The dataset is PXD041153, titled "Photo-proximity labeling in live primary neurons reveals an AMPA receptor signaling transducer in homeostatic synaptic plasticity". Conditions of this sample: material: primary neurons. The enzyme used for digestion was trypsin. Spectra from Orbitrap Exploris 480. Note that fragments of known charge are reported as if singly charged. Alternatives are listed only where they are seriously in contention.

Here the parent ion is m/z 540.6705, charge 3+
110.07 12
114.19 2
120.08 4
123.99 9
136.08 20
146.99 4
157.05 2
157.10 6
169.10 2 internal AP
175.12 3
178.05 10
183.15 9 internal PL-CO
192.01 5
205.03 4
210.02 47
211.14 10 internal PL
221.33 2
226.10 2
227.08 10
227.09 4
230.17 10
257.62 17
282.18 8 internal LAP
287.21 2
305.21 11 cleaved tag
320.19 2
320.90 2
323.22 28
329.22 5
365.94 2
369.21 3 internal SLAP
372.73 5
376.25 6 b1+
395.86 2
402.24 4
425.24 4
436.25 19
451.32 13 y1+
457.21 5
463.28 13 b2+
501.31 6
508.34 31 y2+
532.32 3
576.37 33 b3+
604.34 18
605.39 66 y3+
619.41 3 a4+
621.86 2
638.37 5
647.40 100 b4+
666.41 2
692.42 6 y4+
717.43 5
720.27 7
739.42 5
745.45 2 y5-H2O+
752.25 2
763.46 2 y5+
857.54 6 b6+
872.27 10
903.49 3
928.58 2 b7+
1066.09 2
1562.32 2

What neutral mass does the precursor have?
1618.990 Da; that is (m/z − 1.00728) times 3.

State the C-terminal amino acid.
Lysine, i.e. K.

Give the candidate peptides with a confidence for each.
  [TMTpro]-ASLAPLASPGK[TMTpro]	firm, 99%